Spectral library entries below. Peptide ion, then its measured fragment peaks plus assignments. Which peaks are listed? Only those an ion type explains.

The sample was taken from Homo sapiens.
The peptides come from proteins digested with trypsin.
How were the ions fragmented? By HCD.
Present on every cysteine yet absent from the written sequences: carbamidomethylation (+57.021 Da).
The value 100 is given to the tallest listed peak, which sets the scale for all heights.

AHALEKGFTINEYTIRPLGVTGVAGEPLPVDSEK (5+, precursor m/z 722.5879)
```
(129.103 6) y1-H2O
(183.150 22) int PL-CO
(187.072 15) int GE
(209.104 15) b2
(211.145 15) int PL
(258.109 9) int AGE
(280.142 8) b3
(312.156 6) int PVD
(337.672 15) y6++
(363.188 6) y3
(442.742 29) y8++
(478.213 8) y4
(522.271 5) b5
(656.338 13) b12++
(674.338 100) y6
(704.715 10) b19+++
(737.739 10) b20+++
(737.872 5) b13++
(771.420 9) b21+++
(787.425 8) y7
(790.429 23) b22+++
(823.449 6) b23+++
(866.467 6) y8-H2O
(884.475 94) y8
(922.989 8) b16++
(1056.570 8) b19++
(1070.539 15) y10
(1106.104 11) b20++
(1185.141 44) b22++
(1234.683 6) b23++
```
Assignment confidence: 99%